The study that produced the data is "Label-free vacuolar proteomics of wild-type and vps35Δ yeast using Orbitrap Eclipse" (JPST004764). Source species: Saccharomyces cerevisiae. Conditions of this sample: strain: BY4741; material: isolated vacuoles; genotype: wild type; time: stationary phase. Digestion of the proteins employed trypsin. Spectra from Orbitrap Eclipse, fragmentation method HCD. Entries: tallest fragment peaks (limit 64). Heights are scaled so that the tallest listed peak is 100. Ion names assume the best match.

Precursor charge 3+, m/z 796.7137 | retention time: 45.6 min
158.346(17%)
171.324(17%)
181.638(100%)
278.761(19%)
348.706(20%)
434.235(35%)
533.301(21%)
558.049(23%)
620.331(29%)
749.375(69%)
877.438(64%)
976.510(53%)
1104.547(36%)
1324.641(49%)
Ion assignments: 434.24 y4, 533.30 y5 +V, 620.33 y6 +S, 749.38 y7 +E, 877.44 y8 +Q, 976.51 y9 +V, 1104.55 y10 +Q, 1324.64 y12 +GY
Top candidate: EVSYATGENIGYQVQESVSTAR
Reliability: probable, 90%
Could also be: -
Elemental formula: C101H158N28O39
Mass error: -2.0 ppm
Cleavages seen: 8 of 21
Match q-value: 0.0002
Taxon: Saccharomyces cerevisiae
Neutral mass: 2387.119 Da
Specificity: one end was not made by the enzyme